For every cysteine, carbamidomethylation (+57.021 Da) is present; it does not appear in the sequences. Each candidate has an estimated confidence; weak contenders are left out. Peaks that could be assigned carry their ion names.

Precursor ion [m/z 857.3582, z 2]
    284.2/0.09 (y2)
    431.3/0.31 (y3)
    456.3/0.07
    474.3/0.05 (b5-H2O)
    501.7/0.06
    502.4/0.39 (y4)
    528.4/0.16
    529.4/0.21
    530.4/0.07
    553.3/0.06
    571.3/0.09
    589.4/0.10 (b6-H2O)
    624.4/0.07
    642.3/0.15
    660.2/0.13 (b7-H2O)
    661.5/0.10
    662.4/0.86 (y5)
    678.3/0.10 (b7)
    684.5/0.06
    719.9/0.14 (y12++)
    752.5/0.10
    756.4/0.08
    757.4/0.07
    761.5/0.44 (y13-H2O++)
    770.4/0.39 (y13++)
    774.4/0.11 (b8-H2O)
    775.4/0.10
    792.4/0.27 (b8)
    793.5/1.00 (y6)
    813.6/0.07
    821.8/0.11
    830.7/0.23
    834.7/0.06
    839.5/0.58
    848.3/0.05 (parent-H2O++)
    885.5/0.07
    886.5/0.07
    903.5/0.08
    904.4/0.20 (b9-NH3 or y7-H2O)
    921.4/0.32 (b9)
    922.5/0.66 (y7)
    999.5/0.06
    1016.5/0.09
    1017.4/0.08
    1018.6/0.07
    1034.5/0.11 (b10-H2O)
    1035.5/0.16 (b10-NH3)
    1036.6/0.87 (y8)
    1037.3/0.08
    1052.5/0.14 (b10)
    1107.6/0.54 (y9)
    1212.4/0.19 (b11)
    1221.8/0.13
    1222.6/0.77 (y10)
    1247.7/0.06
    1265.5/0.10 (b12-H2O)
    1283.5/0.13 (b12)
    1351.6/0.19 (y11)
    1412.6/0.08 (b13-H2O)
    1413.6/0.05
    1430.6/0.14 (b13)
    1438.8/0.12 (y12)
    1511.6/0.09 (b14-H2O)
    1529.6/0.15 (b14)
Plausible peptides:
1) SSTSEDANEMCAFVR[Label:13C(6)15N(4)], 99%
Molecular formula: C61[13C]6H106N16[15N]4O28S2
Calculated mass: 1712.7010 Da
Matched intensity: 74%
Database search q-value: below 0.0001
From protein: Triosephosphate isomerase (tpiA, A6QF83)
Location: 179-193
Organism: Staphylococcus aureus
Precursor neutral mass: 1712.702 Da

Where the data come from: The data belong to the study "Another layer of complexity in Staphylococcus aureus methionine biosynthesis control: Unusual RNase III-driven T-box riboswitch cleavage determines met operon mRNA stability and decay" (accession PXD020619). Source species: Staphylococcus aureus subsp. aureus str. Newman. Peptides were generated by digestion with trypsin. The spectra were recorded with CID fragmentation. Expect fragment mass errors of up to 0.5 m/z.